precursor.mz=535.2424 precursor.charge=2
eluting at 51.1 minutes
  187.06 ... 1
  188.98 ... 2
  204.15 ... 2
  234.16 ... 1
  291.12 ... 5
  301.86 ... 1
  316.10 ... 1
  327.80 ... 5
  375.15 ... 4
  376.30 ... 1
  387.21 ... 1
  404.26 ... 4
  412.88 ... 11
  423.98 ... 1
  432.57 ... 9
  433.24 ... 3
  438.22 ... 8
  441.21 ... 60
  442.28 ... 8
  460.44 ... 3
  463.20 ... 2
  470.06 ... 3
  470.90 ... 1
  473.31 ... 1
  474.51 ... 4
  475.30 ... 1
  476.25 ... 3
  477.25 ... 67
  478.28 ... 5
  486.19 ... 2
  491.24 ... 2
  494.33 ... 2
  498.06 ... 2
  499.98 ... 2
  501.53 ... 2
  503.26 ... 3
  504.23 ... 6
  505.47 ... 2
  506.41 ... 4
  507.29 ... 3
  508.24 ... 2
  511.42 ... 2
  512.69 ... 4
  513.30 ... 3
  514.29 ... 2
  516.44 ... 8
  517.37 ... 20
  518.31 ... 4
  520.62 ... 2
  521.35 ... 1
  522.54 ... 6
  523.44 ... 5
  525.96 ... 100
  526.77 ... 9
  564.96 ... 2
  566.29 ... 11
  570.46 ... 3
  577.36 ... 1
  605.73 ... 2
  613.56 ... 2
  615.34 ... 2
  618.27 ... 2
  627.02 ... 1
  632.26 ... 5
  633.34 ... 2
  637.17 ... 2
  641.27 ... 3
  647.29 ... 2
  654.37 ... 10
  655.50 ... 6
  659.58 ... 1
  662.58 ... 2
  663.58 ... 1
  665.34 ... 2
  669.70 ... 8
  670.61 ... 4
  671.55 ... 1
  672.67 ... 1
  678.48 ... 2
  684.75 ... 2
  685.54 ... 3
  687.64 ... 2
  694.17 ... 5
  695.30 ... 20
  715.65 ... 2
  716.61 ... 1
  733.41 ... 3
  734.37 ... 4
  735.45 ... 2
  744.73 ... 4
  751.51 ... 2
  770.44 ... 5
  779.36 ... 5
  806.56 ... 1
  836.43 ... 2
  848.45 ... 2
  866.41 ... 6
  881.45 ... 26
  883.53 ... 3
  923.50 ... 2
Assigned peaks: y2 +GK = 204.15, y3 +S = 291.12, y4 +F = 438.22, y5 +Q = 566.29, y6 +E = 695.30, y7 +W = 881.45, y7^2 = 441.21, b3 +GMW = 375.15, b4 +E = 504.23, b5 +Q = 632.26, b6 +F = 779.36, b7 +S = 866.41, b8 +G = 923.50, a4 = 476.25, parent-H2O^2 = 525.96, b5 iso1 = 633.34
Call: GMWEQFSGK, probability 99%
Molecular formula: C48H68N12O14S; Error: +0.4 ppm; Matched intensity: 44%; Source protein: Isoleucine--tRNA ligase (ileS, A0A1M6B3W7); Residues: 129-137; Taxon: Butyrivibrio fibrisolvens; Order not shown by the fragments: G1-M2

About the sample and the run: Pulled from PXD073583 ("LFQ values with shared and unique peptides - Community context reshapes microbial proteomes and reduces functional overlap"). Sample details: medium: YCFA medium. The protease used was trypsin. Tandem mass spectra were obtained by CID. MS2 resolution: low (0.5 m/z tolerance).